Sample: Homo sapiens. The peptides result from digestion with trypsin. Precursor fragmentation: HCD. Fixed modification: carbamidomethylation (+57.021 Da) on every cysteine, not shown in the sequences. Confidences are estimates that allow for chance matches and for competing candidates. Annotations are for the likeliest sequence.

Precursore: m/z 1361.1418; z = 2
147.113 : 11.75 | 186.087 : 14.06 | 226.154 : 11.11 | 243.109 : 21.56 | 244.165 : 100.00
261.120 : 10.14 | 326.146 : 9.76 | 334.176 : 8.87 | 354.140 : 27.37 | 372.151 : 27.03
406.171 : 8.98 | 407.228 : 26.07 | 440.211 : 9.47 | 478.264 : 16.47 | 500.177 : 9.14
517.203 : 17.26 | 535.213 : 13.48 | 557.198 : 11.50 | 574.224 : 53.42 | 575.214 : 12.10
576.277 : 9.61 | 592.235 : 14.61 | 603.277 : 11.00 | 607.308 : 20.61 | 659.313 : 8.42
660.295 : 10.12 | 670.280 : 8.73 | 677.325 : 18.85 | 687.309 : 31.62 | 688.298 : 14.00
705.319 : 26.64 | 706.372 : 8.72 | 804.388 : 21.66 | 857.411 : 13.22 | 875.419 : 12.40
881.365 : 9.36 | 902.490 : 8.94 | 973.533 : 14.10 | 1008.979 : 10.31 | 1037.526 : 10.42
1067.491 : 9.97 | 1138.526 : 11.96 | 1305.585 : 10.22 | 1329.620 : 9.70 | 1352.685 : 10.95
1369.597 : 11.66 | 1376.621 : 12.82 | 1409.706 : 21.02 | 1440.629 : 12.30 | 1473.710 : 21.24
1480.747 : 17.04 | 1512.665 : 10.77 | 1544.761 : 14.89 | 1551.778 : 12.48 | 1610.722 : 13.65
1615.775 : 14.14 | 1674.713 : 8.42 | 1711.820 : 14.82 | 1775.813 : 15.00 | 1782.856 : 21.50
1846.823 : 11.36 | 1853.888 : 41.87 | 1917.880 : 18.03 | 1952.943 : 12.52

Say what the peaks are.
y1 at 147.113 | y2 at 244.165 | y3 at 407.228 | y4 at 478.264 | y5 at 607.308 | y6 at 706.372 | y9 at 1037.526 | y14 at 1473.710 | y15 at 1544.761 | y16 at 1615.775 | y17 at 1775.813 | y18 at 1846.823 | y19 at 1917.880 | y20++ at 1008.979 | b4 at 372.151 | b5 at 535.213 | b6 at 592.235 | b7 at 705.319 | b8 at 804.388 | b9 at 875.419 | b14 at 1305.585 | y2-H2O at 226.154 | y8-CH4SO at 902.490 | y9-CH4SO at 973.533 | y13-CH4SO at 1352.685 | y14-CH4SO at 1409.706 | y15-CH4SO at 1480.747 | y16-CH4SO at 1551.778 | y17-CH4SO at 1711.820 | y18-CH4SO at 1782.856 | y19-CH4SO at 1853.888 | b4-H2O at 354.140 | b5-H2O at 517.203 | b6-H2O at 574.224 | b6-NH3 at 575.214 | b7-H2O at 687.309 | b7-NH3 at 688.298 | b9-H2O at 857.411 | a7 at 677.325 | GQ internal at 186.087 | GGQ internal at 243.109 | YGL internal at 334.176 | GGQY internal at 406.171

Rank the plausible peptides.
EGGQYGLVAACAAGGQGHAM(ox)IVEAYPK
Confidence in the match: firm, 99%